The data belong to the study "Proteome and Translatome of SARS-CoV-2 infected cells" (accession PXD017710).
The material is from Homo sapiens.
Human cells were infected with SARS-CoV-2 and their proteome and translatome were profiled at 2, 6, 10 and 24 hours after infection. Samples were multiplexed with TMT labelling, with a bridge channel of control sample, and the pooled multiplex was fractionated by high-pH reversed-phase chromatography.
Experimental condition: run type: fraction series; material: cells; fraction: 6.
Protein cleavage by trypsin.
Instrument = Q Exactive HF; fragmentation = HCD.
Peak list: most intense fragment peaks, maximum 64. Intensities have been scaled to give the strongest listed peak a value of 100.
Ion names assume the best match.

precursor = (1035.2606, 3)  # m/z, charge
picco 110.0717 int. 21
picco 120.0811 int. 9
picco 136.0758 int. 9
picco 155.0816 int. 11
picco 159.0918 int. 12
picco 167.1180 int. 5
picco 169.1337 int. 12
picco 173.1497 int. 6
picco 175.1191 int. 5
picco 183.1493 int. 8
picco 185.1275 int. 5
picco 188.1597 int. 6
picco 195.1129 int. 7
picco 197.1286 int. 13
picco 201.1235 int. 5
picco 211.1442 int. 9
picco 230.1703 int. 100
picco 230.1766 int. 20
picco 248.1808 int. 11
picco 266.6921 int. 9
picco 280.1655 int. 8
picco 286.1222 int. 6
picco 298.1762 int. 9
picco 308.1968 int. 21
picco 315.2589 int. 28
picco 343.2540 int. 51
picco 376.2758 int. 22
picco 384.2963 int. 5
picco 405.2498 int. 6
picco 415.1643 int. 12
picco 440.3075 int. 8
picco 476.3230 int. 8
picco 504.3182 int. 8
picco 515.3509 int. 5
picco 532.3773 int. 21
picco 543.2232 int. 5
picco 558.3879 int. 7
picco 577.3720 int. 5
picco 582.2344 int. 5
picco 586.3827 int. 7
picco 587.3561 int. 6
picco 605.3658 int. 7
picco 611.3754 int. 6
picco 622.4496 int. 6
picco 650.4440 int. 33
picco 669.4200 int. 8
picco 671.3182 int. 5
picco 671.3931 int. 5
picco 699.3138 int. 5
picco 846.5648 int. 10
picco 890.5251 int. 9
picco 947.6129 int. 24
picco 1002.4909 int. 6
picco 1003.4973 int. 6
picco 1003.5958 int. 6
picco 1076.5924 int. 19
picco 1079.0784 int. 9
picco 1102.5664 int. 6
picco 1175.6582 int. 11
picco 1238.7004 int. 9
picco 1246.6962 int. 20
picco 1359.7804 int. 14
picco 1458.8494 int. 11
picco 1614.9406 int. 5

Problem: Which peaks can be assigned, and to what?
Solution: whole tag = 230.1703 | b1 = 343.2540 | b4 = 650.4440 | a1 = 315.2589 | b7 = 947.6129 | y1 = 376.2758 | int. PPL = 308.1968 | y2 = 532.3773 | y10 = 1246.6962 | y8 = 1076.5924 | y11 = 1359.7804 | int. PV = 197.1286 | int. PGME = 415.1643 | int. PV-CO = 169.1337 | int. PG = 155.0816 | y9 = 1175.6582 | y12 = 1458.8494 | b6 = 846.5648 | int. PVT = 298.1762 | y6 = 890.5251 | y2++ = 266.6921 | int. PL = 211.1442 | y20++ = 1079.0784 | int. PL-CO = 183.1493 | int. PVT-H2O = 280.1655 | int. PPLPV = 504.3182 | b2 = 440.3075 | int. PPLPVT = 605.3658 | int. PP = 195.1129 | int. PPLP = 405.2498 | a4 = 622.4496 | int. PGM = 286.1222 | y14 = 1614.9406 | y11-H2O++ = 671.3931 | int. VT = 201.1235 | int. IA = 185.1275 | int. PGMEGA = 543.2232 | y2-NH3 = 515.3509 | int. PP-CO = 167.1180

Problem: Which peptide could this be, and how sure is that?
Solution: [TMT6plex]-LPPLPVTPGMEGAGVVIAVGEGVSDRK[TMT6plex] 99%

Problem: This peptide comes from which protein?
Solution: Synaptic vesicle membrane protein VAT-1 homolog (VAT1, Q99536), residues 103 to 129.

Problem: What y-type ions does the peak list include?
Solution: y1, y2, y6, y8, y9, y10, y11, y12, y14 and y20.

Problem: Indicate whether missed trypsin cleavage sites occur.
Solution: Missed cleavage count: 1; located after R26.

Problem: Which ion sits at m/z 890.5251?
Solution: The ion at m/z 890.5251 is y6, corresponding to the last 6 residues (GVSDRK), charge 1+.